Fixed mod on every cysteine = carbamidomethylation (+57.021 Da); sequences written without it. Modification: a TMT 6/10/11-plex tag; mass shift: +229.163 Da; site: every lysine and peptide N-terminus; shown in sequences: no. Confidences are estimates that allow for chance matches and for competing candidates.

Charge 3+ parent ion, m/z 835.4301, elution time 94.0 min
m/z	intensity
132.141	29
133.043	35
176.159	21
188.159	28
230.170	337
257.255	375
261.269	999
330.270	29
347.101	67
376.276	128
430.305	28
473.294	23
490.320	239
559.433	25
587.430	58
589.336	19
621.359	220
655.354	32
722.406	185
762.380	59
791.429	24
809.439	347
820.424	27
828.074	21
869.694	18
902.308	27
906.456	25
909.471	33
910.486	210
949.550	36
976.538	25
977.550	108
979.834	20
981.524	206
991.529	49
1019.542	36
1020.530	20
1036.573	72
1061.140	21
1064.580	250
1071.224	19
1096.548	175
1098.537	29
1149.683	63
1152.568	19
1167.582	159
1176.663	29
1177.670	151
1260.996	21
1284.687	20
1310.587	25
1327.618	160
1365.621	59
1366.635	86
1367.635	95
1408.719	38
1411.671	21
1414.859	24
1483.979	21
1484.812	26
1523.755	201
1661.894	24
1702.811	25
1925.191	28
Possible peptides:
- KTCESICADATSTMNK (confidence 99%)
Modifications: only the fixed ones
Theoretical neutral mass: 2503.2689 Da
Precursor error: -0.2 ppm
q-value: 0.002
Cleavage: one end was not made by the enzyme
Residues the ladder does not order: T2-E4
Peak labels:
132.141	29	unknown
133.043	35	imm C(cam)
176.159	21	unknown
188.159	28	unknown
230.170	337	cleaved tag
257.255	375	unknown
261.269	999	unknown
330.270	29	unknown
347.101	67	CAD internal
376.276	128	y1
430.305	28	unknown
473.294	23	y2-NH3
490.320	239	y2
559.433	25	a1
587.430	58	b1
589.336	19	b6++
621.359	220	y3
655.354	32	unknown
722.406	185	y4
762.380	59	b9++
791.429	24	y5-H2O
809.439	347	y5
820.424	27	unknown
828.074	21	unknown
869.694	18	unknown
902.308	27	unknown
906.456	25	unknown
909.471	33	unknown
910.486	210	y6
949.550	36	a4
976.538	25	unknown
977.550	108	b4
979.834	20	unknown
981.524	206	y7
991.529	49	unknown
1019.542	36	unknown
1020.530	20	unknown
1036.573	72	unknown
1061.140	21	unknown
1064.580	250	b5
1071.224	19	unknown
1096.548	175	y8
1098.537	29	unknown
1149.683	63	unknown
1152.568	19	unknown
1167.582	159	y9
1176.663	29	unknown
1177.670	151	b6
1260.996	21	unknown
1284.687	20	unknown
1310.587	25	y10-NH3
1327.618	160	y10
1365.621	59	unknown
1366.635	86	unknown
1367.635	95	unknown
1408.719	38	b8
1411.671	21	unknown
1414.859	24	unknown
1483.979	21	unknown
1484.812	26	unknown
1523.755	201	b9
1661.894	24	unknown
1702.811	25	unknown
1925.191	28	unknown

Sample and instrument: The sample material stems from Mytilus galloprovincialis. Sample conditions: run type: fraction series; material: gills; mixed conditions: control, solvent control (acetone) and TDCPP 10 µg/L at 7 and 28 days; extract: high pH reversed-phase peptide fraction; fraction: fraction 5. For digestion, trypsin was used. Data acquired on LTQ Orbitrap Elite.